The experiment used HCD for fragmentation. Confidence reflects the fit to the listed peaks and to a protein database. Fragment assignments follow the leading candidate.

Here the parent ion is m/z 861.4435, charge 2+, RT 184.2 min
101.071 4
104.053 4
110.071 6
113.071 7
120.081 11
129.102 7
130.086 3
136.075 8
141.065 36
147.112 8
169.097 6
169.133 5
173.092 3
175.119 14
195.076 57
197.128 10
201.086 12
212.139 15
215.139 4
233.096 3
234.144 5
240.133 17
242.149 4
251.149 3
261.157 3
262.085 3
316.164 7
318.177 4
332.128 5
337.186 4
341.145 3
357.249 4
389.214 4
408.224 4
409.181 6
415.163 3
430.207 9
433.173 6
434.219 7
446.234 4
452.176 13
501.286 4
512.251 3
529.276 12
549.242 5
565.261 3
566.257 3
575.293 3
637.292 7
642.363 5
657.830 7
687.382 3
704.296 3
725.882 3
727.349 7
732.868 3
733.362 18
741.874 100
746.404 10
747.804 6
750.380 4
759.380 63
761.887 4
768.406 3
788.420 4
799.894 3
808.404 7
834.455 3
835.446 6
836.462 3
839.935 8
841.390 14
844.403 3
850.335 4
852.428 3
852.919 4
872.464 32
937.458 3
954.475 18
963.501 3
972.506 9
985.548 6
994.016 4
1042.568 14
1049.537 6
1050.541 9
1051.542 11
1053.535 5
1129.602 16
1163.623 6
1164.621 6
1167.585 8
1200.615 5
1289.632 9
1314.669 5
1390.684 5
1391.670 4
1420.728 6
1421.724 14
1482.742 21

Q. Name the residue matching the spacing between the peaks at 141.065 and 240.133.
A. It works out to 99.068, which fits valine (V) (residue mass 99.068).

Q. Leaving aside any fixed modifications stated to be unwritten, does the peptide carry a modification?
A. Yes, specifically carbamylation on the N-terminus.

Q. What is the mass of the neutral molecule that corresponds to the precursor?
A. 1720.872 Da, obtained as 2 × (m/z − 1.00728).

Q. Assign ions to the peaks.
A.
| m/z | ion |
|---|---|
| 110.07 | H immonium |
| 113.07 | a1 |
| 120.08 | F immonium |
| 129.10 | y1-H2O |
| 130.09 | y1-NH3 |
| 141.07 | b1 |
| 147.11 | y1 |
| 212.14 | a2 |
| 240.13 | b2 |
| 261.16 | y2 |
| 316.16 | PAF internal |
| 318.18 | y3 |
| 337.19 | b3 |
| 389.21 | y4 |
| 408.22 | b4 |
| 430.21 | PAFN internal |
| 529.28 | PAFNV internal |
| 575.29 | y12-H2O++ |
| 642.36 | PAFNVI internal |
| 657.83 | y13++ |
| 727.35 | y8 |
| 732.87 | y15-H2O++ |
| 733.36 | y15-NH3++ |
| 741.87 | y15++ |
| 768.41 | b7 |
| 841.39 | y9 |
| 852.43 | prec-H2O++ |
| 852.92 | prec-NH3++ |
| 954.48 | y10 |
| 1053.54 | y11 |
| 1167.59 | y12 |
| 1482.74 | y15 |

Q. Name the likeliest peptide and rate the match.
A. [Carbamyl]-PVPAFNVINGGSHAGNK
Estimated probability: 0.90

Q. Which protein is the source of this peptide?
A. Gamma-enolase (ENO2, P09104), residues 146 to 162; the same sequence is also encoded elsewhere (other genes: 2).

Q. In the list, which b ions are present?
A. b1, b2, b3, b4 and b7.